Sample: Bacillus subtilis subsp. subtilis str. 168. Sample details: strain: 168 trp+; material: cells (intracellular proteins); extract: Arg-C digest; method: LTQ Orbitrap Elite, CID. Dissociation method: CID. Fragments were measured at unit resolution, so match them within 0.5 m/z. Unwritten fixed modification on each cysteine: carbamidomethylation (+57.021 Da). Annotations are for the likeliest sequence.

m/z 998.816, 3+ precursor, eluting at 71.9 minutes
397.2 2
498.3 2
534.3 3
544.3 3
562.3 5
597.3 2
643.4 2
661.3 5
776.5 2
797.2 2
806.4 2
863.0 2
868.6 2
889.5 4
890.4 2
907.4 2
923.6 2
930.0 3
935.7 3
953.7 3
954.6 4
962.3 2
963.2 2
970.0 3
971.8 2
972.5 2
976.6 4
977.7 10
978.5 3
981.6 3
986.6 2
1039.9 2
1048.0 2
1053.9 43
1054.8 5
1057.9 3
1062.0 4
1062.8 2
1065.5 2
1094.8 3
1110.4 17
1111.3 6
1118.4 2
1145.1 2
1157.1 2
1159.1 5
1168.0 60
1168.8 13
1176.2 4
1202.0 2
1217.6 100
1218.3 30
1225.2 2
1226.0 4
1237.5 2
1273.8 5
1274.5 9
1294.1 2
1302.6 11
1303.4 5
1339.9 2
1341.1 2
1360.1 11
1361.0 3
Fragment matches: y19++ = 1053.9; y20++ = 1110.4; y21++ = 1168.0; y22++ = 1217.6; y23++ = 1273.8; y24++ = 1302.6; y25++ = 1360.1; b5 = 562.3; b6 = 661.3; b7 = 776.5; b8 = 889.5; b9 = 986.6; b5-H2O = 544.3; b8 13C = 890.4
Candidate sequences: {"M[Oxidation]EN[Deamidated]GIVDLPATLAEALEEFKSNEVMVK": "80%"}
Measured neutral mass: 2993.426 Da